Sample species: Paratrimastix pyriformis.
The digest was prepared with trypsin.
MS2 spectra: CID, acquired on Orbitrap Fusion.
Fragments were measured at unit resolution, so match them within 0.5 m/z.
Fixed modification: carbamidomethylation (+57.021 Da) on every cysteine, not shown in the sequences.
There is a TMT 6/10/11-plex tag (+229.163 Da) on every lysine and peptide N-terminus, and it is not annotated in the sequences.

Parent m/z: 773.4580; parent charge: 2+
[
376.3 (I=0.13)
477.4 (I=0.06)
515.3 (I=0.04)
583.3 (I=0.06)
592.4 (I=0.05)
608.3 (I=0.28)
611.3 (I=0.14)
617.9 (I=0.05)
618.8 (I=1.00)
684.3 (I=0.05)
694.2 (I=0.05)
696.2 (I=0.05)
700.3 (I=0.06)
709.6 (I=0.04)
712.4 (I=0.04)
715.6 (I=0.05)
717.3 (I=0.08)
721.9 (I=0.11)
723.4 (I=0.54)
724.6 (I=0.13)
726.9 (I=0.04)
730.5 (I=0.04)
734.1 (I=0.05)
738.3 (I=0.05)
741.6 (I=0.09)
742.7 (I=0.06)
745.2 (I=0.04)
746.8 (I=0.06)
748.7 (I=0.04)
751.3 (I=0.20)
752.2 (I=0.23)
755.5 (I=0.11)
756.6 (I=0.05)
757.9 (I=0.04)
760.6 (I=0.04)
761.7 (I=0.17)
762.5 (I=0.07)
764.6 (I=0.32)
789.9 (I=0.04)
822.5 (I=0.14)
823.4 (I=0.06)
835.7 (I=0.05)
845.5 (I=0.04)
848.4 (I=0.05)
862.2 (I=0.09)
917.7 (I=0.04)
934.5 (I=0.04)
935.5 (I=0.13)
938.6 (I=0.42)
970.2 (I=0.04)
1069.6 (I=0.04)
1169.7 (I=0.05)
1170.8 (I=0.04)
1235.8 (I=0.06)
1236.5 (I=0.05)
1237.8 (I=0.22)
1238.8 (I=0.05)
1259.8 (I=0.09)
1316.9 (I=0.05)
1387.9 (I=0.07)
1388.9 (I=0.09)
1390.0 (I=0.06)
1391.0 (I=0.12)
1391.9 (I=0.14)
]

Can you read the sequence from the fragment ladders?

The precursor ion at m/z 773.4580 carries charge 2+, so its neutral mass is 1544.901 Da.

y ladder from the C-terminus, baseline water + proton = 19.018:
y1 376.3: +357.3 = K(+229.16)
y2 477.4: +101.1 = T
y3 608.3: +130.9 = M
y4 723.4: +115.1 = D
y5 822.5: +99.1 = V
y6 935.5: +113.0 = L/I
y? 1259.8: +324.3 = an unassigned stretch
Mass difference, last y ion to MH+: 286.1 = G with the terminal +229.16

We read the b series from the N-terminus, starting from a proton (1.007):
b? 611.3: +610.3 = an unassigned stretch
b? 938.6: +327.3 = an unassigned stretch
b? 1069.6: +131.0 = M
From the end of the b ladder to the whole peptide (MH+, less water): 458.3 = a mass that would fit K(+229.16) + T

Together the steps give G{324.3}LVDMTK, with each open stretch written as its mass. I and L are not distinguished.

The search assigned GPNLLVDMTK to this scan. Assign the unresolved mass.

The gap of 324.3 is PNL, calculated 324.180.
Total: 1544.900 Da calculated, 1544.901 Da from the precursor.

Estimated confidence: very strong
Assignments:
723.4,y4
938.6,b7
764.6,precursor-H2O(2+)
608.3,y3
611.3,b4
822.5,y5
724.6,y4 isotope
376.3,y1
935.5,y6
1259.8,y9
477.4,y2
583.3,a4
1069.6,b8